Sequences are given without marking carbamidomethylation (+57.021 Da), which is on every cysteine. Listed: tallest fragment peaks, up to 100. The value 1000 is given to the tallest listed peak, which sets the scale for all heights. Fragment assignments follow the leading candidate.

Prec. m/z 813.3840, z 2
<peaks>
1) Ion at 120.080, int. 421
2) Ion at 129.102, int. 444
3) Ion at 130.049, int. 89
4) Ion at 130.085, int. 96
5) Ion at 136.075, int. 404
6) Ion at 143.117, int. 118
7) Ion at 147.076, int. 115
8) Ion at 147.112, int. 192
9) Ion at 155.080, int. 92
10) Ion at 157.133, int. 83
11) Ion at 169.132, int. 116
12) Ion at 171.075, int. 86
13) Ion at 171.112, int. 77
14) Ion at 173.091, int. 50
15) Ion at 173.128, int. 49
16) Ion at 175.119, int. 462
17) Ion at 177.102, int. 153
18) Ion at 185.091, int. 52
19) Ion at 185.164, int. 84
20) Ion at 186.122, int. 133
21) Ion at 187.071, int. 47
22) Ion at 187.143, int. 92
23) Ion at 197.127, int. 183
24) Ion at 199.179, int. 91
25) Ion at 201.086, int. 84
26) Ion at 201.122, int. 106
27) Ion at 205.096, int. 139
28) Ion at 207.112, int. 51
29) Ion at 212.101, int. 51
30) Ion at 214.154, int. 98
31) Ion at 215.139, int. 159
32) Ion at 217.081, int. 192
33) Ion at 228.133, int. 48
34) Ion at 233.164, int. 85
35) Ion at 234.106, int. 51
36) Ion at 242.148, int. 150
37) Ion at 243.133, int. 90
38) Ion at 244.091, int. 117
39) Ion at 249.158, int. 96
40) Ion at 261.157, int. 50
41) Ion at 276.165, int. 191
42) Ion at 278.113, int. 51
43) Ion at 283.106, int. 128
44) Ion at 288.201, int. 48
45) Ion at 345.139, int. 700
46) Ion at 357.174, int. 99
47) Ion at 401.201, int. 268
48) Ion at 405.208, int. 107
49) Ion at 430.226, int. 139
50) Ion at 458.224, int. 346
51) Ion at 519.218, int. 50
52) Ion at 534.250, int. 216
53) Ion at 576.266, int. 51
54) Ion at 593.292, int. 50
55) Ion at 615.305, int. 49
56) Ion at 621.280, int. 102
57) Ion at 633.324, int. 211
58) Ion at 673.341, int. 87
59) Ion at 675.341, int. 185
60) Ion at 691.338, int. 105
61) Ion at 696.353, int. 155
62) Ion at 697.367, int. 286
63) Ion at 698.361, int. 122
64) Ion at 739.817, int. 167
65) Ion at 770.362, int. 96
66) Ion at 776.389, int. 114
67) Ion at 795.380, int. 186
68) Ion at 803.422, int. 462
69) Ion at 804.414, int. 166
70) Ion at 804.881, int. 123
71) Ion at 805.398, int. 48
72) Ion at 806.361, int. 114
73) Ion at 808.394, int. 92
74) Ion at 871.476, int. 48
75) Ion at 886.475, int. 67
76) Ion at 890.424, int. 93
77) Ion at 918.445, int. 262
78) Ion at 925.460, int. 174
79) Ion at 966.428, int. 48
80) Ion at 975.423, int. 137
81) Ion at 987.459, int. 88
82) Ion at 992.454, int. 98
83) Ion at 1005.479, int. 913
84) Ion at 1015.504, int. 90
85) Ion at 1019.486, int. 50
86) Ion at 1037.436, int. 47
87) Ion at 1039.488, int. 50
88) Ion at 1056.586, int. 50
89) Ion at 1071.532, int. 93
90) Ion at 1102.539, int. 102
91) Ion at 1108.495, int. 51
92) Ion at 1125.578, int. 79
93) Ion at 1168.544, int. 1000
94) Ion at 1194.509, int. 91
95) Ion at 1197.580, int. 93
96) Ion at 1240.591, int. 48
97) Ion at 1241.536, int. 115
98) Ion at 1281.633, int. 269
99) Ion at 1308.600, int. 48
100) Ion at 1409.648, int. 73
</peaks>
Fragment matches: y1 +R (175.119); y2 +T (276.165); y3 +E (405.208); y4 +E (534.250); y5 +V (633.324); y7 +GL (803.422); y8 +D (918.445); y9 +S (1005.479); y10 +Y (1168.544); y11 +L (1281.633); b2 +TD (217.081); b3 +Q (345.139); b4 +L (458.224); b5 +Y (621.280); y5-18 (615.305); y9-18 (987.459); y10-17^2 (576.266); a4 (430.226); a5 (593.292); internal GL-28 (143.117); internal GL (171.112); internal QL-28 (214.154); internal QL (242.148); internal DQ (244.091); internal DQL (357.174); imm. Y (136.075)
Proposed sequence: TDQLYSDGLVEETR (prob. 99%)
Modifications: none | Theoretical neutral mass: 1624.7580 Da | Error: -2.8 ppm | Cleavages seen: 11 of 13 | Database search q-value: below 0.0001 | Order not shown by the fragments: T1-D2, G8-L9

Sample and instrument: Experimental condition: organism: Synechococcus; treatment: cyanophage infection. The protease used was trypsin. Acquired on Q Exactive with HCD.